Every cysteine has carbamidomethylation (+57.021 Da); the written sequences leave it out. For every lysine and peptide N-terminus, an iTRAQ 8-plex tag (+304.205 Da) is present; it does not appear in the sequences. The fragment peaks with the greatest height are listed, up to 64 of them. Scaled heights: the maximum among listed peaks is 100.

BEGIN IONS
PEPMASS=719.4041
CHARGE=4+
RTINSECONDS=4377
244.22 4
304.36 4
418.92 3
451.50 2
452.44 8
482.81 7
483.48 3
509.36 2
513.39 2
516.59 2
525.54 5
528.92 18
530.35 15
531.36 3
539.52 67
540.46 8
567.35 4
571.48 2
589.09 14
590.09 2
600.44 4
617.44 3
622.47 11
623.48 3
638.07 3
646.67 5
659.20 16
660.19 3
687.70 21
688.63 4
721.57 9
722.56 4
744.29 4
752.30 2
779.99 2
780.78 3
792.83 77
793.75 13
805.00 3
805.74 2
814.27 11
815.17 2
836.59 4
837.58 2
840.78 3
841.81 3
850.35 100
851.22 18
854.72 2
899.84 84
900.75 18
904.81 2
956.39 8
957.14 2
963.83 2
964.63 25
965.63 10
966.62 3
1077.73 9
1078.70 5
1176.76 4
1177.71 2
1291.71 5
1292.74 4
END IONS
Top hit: M(+15.99)GLVDQLVDPLGPGIKSPEER
Reliability: near certain, 99%
Modified residues: oxidation on M1
Formula: C112[13C]14H212N32[15N]2O39S
Calculated monoisotopic mass: 2873.5782 Da
Precursor error: +3.2 ppm
Bonds covered: 15 of 20
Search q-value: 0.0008
Protein match: Trifunctional enzyme subunit alpha, mitochondrial (Hadha, Q64428)
Location: 215-235
Precursor neutral mass: 2873.587 Da
Peak annotations:
850.35 → y13++
899.84 → y14++
792.83 → y12++
539.52 → b7++
964.63 → b6
687.70 → y10++
528.92 → y12+++
659.20 → y9++
530.35 → y4
589.09 → b8++
622.47 → b3
965.63 → b6 isotope
721.57 → b4
1077.73 → b7 or y17++
956.39 → y15++
452.44 → b1
1291.71 → b9
525.54 → y6++
836.59 → b5
1292.74 → b9 isotope
304.36 → y2
722.56 → b4 isotope
1176.76 → b8
623.48 → b3 isotope
531.36 → y4 isotope
617.44 → y5
509.36 → b2
779.99 → b12++
1177.71 → b8 isotope
837.58 → b5 isotope

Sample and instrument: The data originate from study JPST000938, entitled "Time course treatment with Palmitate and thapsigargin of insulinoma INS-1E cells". The sample was obtained from Rattus rattus. Sample details: material: INS-1E insulinoma cells; strain: INS-1E. The peptides come from proteins digested with trypsin. These are CID spectra acquired on LTQ Orbitrap Velos. Fragment masses are of low resolution, good to about 0.5 m/z.